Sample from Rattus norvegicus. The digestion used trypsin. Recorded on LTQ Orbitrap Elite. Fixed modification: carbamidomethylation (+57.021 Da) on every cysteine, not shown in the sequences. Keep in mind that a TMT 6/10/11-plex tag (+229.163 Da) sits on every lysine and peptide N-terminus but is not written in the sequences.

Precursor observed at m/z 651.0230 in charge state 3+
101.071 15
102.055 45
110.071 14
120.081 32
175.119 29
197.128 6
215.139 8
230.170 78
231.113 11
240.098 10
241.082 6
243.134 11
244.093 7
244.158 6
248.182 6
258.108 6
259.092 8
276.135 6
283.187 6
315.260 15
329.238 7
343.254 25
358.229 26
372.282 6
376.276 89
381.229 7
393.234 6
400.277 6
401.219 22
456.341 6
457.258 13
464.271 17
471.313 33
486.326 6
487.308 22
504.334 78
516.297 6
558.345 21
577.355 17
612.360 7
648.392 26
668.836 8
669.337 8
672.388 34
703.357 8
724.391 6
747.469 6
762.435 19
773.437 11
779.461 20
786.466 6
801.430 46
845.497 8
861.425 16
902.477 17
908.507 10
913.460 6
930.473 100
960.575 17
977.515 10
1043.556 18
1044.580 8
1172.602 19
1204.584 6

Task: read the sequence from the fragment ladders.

Neutral precursor mass: 1950.047 Da, from m/z 651.0230 at charge 3+.

y series (read from the C-terminus; start 19.018, water plus a proton):
y1 376.276: +357.258 = K(+229.16)
y2 504.334: +128.058 = Q
y4 779.461: +275.127 = a mass that would fit F + Q
y5 908.507: +129.046 = E
What remains between the final y ion and the whole peptide (MH+)? 1042.55 = residues not identified by this step

b series, N-terminal end first, starting from the mass of a proton (1.007):
b1 358.229: +357.222 = Q with the terminal +229.16
b2 471.313: +113.084 = L/I
b3 558.345: +87.032 = S
b4 672.388: +114.043 = N
b5 801.430: +129.042 = E
b6 930.473: +129.043 = E
b7 1043.556: +113.083 = L/I
b8 1172.602: +129.046 = E

So far the sequence reads QLSNEELE{275.127}QK, with masses in place of the unread parts. Mass does not tell L from I, so L stands for either.

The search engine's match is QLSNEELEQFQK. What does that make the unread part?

QF weighs 275.127, for the gap of 275.127.
The peptide's calculated mass is 1950.046 Da.

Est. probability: 0.99
Fragment matches: {"101.071": "Imm-Q", "102.055": "Imm-E", "120.081": "Imm-F", "215.139": "internal-EL-CO", "230.170": "cleaved tag", "240.098": "internal-EQ-H2O", "241.082": "internal-EE-H2O", "243.134": "internal-EL", "244.093": "internal-NE", "244.158": "y2-NH3++", "258.108": "internal-EQ", "259.092": "internal-EE", "276.135": "internal-QF", "358.229": "b1+", "376.276": "y1+", "471.313": "b2+", "486.326": "y2-H2O+", "487.308": "y2-NH3+", "504.334": "y2+", "558.345": "b3+", "672.388": "b4+", "762.435": "y4-NH3+", "773.437": "a5+", "779.461": "y4+", "801.430": "b5+", "902.477": "a6+", "908.507": "y5+", "930.473": "b6+", "1043.556": "b7+", "1172.602": "b8+"}